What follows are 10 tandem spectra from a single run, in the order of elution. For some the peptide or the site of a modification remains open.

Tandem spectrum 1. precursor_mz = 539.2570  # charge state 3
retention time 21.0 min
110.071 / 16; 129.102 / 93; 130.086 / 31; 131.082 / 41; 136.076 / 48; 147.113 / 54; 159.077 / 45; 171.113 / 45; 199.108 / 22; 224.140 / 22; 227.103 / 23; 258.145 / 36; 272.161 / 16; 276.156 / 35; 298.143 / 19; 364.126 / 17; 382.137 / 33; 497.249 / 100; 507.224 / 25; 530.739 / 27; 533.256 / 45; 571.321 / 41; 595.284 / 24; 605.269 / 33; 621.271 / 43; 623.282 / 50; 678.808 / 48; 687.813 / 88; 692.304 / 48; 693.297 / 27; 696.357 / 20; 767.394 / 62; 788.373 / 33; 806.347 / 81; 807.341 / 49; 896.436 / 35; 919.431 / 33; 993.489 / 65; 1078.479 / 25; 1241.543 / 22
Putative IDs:
#1 [+42.0106]-AKEDHPEASAYVEK, good
PTMs: acetylation on the N-terminus
Error: -2.1 ppm
Peak assignments: 497.249 = y9(2+), 129.102 = y1-H2O, 687.813 = y12(2+), 993.489 = y9, 767.394 = y7, 147.113 = y1, 623.282 = b5, 136.076 = imm Y, 678.808 = y12-H2O(2+), 533.256 = precursor-H2O(3+), 159.077 = internal-AS, 621.271 = b11(2+), 131.082 = internal-AS-CO, 258.145 = y2-H2O, 276.156 = y2, 896.436 = y8, 605.269 = b5-H2O, 382.137 = internal-EDH, 130.086 = y1-NH3, 530.739 = b10-H2O(2+), 1078.479 = b10, 595.284 = a5, 227.103 = internal-PE, 199.108 = internal-PE-CO, 224.140 = b2-H2O, 1241.543 = b11, 696.357 = y6, 364.126 = internal-EDH-H2O, 110.071 = imm H

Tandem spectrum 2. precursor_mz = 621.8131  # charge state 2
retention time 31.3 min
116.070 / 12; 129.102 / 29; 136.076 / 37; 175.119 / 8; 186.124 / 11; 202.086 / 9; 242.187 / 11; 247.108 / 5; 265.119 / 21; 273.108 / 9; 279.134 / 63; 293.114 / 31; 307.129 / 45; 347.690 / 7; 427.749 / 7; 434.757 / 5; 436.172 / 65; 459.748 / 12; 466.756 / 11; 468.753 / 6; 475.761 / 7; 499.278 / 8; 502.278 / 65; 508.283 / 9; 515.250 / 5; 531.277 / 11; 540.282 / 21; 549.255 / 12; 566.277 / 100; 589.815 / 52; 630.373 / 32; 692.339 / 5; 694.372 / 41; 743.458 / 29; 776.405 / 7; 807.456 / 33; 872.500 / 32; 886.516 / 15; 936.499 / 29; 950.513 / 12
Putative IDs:
#1 YE[+14.0157]ELKPM[+15.9949]FR, fair
#2 YEE[+14.0157]LKPM[+15.9949]FR, speculative
Same sequence; the site is what is uncertain.
Peak assignments (best match): 566.277 = y4, 502.278 = y4-CH4SO, 436.172 = b3, 279.134 = a2, 589.815 = precursor-CH4SO(2+), 307.129 = b2, 694.372 = y5, 136.076 = imm Y, 807.456 = y6, 630.373 = y5-CH4SO, 872.500 = y7-CH4SO, 936.499 = y7, 743.458 = y6-CH4SO, 540.282 = y8(2+), 459.748 = y7-H2O(2+), 549.255 = b4, 242.187 = internal-LK, 531.277 = y8-H2O(2+), 508.283 = y8-CH4SO(2+), 273.108 = internal-E[+14.0157]E, 175.119 = y1, 347.690 = y5(2+), 468.753 = y7(2+)

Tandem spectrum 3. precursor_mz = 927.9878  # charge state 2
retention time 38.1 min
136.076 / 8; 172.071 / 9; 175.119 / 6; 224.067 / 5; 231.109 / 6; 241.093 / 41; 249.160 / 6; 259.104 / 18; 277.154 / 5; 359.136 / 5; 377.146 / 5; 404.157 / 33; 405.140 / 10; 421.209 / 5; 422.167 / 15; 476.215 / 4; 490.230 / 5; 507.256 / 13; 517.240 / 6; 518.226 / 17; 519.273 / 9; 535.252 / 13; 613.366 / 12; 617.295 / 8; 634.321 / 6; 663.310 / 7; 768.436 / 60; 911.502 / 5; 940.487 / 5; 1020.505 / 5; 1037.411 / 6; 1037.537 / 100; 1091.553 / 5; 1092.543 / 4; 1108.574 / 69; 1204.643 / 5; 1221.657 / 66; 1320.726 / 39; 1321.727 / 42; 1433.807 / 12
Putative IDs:
#1 NGSYIVIAPGDHE[+14.0157]LTVR, good
PTMs: methylation on E13
Error: -1.4 ppm
Species: Prevotella intermedia
Peak assignments: 1037.537 = y9, 1108.574 = y10, 1221.657 = y11, 768.436 = y6, 1321.727 = y12 13C, 241.093 = b3-H2O, 1320.726 = y12, 404.157 = b4-H2O, 259.104 = b3, 518.226 = b5-NH3, 422.167 = b4, 535.252 = b5, 507.256 = a5, 613.366 = y5-H2O, 1433.807 = y13, 405.140 = b4-NH3, 519.273 = y9(2+), 172.071 = b2, 136.076 = imm Y, 617.295 = b6-NH3, 663.310 = internal-PGDHE[+14.0157]L, 517.240 = b5-H2O, 634.321 = b6, 175.119 = y1, 231.109 = a3, 249.160 = internal-YI-CO, 940.487 = y8, 421.209 = internal-GSYI, 1091.553 = y10-NH3, 277.154 = internal-YI, 1020.505 = y9-NH3

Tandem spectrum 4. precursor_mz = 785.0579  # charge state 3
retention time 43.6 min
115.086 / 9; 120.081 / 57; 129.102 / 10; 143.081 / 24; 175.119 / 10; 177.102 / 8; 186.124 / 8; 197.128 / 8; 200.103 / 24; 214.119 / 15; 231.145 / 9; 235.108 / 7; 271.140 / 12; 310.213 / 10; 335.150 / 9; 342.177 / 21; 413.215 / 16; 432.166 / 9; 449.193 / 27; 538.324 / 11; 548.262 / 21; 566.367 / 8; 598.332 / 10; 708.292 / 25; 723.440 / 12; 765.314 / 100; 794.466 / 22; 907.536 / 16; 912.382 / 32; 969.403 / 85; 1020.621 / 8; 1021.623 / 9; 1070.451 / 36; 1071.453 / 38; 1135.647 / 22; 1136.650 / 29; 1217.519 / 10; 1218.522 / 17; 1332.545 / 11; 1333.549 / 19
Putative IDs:
#1 AAAQAGKPVLLDFTGFGC[+57.0215]VNC[+57.0215]R at M+1, firm
PTMs: carbamidomethylation on C18 and carbamidomethylation on C21
Peak assignments: 765.314 = y6, 969.403 = y8, 120.081 = imm F, 1071.453 = y9 13C, 1070.451 = y9, 912.382 = y7, 1136.650 = b12 13C, 449.193 = y3, 708.292 = y5, 143.081 = b2, 200.103 = internal-AQ, 1135.647 = b12, 548.262 = y4, 342.177 = b4, 1333.549 = y11 13C, 1218.522 = y10 13C, 907.536 = b10, 413.215 = b5, 214.119 = b3, 271.140 = internal-AAQ, 1332.545 = y11, 538.324 = internal-PVLLD, 1217.519 = y10, 310.213 = internal-PVL, 175.119 = y1, 598.332 = b7, 335.150 = y2, 115.086 = a2, 1021.623 = b11 13C, 432.166 = y3-NH3, 197.128 = internal-PV, 1020.621 = b11, 186.124 = a3

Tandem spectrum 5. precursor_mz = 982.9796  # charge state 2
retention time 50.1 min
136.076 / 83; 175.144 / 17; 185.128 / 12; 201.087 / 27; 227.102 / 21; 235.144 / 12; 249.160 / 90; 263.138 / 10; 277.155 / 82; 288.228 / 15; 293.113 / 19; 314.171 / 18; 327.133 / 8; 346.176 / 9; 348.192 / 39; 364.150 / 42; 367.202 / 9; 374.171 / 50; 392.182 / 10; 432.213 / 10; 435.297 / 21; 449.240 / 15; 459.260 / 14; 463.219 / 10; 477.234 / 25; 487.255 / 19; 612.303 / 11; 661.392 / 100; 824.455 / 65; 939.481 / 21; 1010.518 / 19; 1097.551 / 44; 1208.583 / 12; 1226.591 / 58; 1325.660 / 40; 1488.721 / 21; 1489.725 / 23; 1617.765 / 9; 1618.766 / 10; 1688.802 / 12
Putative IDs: unidentified

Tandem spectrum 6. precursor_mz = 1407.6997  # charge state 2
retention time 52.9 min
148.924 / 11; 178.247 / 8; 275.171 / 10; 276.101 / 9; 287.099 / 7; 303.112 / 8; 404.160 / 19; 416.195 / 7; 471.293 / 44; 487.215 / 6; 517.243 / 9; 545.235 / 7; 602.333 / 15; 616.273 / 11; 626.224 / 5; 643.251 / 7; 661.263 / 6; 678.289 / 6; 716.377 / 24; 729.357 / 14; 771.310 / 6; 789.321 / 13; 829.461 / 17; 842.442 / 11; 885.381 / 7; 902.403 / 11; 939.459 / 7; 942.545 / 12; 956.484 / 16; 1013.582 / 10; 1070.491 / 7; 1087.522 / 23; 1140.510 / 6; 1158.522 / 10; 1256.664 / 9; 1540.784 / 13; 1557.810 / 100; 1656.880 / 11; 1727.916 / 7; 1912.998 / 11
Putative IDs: unknown

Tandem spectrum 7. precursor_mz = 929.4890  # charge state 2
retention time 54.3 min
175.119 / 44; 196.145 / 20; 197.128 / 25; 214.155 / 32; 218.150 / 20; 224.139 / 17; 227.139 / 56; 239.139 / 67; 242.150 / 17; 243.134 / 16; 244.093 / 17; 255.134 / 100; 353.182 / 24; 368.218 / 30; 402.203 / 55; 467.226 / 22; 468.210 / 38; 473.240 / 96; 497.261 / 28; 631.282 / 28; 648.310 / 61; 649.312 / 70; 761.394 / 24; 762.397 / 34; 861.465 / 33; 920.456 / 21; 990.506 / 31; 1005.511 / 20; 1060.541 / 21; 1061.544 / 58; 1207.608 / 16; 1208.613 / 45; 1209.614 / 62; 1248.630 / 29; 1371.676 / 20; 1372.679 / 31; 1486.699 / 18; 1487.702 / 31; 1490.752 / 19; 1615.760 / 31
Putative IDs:
#1 [+26.0157]-DLIEIDKLETELSDAK, speculative
Peak assignments: 255.134 = b2, 227.139 = a2, 402.203 = y4-H2O, 368.218 = b3, 1248.630 = y11, 497.261 = b4, 1005.511 = y9, 218.150 = y2, 1490.752 = y13

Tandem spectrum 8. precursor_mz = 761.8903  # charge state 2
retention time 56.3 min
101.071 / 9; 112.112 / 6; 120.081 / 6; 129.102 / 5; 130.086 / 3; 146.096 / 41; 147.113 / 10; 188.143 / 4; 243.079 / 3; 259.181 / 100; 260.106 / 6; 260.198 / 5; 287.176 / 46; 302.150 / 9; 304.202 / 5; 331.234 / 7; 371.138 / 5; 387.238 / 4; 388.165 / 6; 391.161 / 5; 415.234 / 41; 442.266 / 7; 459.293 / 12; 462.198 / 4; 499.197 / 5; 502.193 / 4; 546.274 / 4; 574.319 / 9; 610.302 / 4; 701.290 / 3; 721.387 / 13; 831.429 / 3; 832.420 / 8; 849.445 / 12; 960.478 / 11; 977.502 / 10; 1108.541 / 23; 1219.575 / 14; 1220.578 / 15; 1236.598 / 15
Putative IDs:
#1 [+26.0157]-LFQMQQFDQALK, good
PTMs: an acetaldehyde adduct on the N-terminus
Error: +0.7 ppm
Peak assignments: 259.181 = a2, 287.176 = b2, 415.234 = b3, 1108.541 = y9, 1236.598 = y10, 1220.578 = y10-NH3 13C, 1219.575 = y10-NH3, 721.387 = y6, 459.293 = y4, 849.445 = y7, 960.478 = y8-NH3, 147.113 = y1, 977.502 = y8, 101.071 = imm Q, 574.319 = y5, 832.420 = y7-NH3, 331.234 = y3, 442.266 = y4-NH3, 112.112 = a1, 120.081 = imm F, 388.165 = internal-QMQ, 260.106 = internal-QM, 260.198 = y2, 391.161 = internal-QFD, 129.102 = y1-H2O, 462.198 = internal-FDQA, 387.238 = a3, 546.274 = b4, 130.086 = y1-NH3, 831.429 = y7-H2O

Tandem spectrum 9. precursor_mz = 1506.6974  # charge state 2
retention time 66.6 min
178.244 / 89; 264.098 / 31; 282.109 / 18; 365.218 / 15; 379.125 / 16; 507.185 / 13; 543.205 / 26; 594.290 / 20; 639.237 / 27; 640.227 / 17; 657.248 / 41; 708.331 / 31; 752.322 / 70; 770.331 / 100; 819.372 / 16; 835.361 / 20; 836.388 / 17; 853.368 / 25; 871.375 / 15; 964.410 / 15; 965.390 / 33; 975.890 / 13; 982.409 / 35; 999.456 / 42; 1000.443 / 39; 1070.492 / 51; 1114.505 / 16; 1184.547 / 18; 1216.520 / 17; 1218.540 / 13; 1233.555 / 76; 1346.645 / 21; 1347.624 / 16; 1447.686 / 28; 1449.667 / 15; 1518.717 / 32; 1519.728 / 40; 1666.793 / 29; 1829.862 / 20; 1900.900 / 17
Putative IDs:
#1 [+42.0106]-EQDQNLTEIAYFATIYAYQNNDFAK, good
PTMs: acetylation on the N-terminus
Error: -0.7 ppm
Peak assignments: 770.331 = b6, 1233.555 = y10, 752.322 = b6-H2O, 1070.492 = y9, 999.456 = y8, 657.248 = b5, 1519.728 = y13 13C, 982.409 = b8-H2O, 1518.717 = y13, 708.331 = y6, 1447.686 = y12, 639.237 = b5-H2O, 543.205 = b4, 853.368 = b7-H2O, 1346.645 = y11, 594.290 = y5, 1184.547 = b10, 282.109 = b2-H2O, 836.388 = y7, 1216.520 = y10-NH3, 640.227 = b5-NH3, 819.372 = y7-NH3, 365.218 = y3, 871.375 = b7

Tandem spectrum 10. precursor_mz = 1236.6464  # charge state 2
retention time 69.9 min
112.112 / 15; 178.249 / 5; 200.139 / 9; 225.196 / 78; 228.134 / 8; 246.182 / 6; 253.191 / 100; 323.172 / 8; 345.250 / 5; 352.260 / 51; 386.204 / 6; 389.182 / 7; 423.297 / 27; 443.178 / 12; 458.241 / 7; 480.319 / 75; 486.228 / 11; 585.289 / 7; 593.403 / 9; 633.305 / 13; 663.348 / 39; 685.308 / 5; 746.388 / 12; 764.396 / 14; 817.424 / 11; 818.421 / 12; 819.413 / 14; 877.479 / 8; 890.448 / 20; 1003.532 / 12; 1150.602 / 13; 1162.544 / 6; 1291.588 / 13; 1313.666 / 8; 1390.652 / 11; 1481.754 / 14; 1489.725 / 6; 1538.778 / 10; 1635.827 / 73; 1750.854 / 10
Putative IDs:
#1 [+26.0157]-IIVAGLEDPGPAYFIASEEEVVK, good
PTMs: an acetaldehyde adduct on the N-terminus
Error: -2.1 ppm
Peak assignments: 253.191 = b2, 225.196 = a2, 480.319 = b5, 1635.827 = y15, 352.260 = b3, 663.348 = internal-PAYFIA, 423.297 = b4, 890.448 = y8, 112.112 = a1, 819.413 = y7, 1481.754 = y13, 1150.602 = y10, 633.305 = internal-PGPAYF, 1003.532 = y9, 818.421 = y15(2+), 1538.778 = y14, 1750.854 = y16, 593.403 = b6, 1313.666 = y11, 323.172 = internal-PGPA, 228.134 = internal-VAG, 389.182 = internal-GPAY, 246.182 = y2, 345.250 = y3

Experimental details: This one is from Prevotella intermedia ATCC 25611 = DSM 20706. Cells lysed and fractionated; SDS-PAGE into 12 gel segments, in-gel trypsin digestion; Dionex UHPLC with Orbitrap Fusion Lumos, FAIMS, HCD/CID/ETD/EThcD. The sample: strain: ATCC 25611. Protease for the digest: trypsin. MS instrument: Orbitrap Fusion Lumos.